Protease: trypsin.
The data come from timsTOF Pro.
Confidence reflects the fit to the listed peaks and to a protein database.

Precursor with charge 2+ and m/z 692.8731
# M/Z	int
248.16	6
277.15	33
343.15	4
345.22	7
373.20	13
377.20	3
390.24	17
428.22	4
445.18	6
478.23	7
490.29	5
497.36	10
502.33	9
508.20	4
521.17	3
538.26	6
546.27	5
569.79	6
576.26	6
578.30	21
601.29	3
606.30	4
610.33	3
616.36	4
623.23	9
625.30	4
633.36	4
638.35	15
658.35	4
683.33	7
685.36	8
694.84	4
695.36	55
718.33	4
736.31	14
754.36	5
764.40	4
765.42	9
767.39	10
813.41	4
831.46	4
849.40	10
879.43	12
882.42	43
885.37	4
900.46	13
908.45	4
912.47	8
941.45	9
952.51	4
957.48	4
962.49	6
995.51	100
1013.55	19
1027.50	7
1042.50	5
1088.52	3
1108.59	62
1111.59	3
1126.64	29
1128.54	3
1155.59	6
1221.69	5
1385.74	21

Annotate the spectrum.
277.15 b2
390.24 b3
638.35 y5
767.39 y6
882.42 y7
962.49 b8
995.51 y8
1108.59 y9
1221.69 y10

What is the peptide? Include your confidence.
YLILDESQYIK
Est. probability: 99%

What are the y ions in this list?
y5, y6, y7, y8, y9 and y10.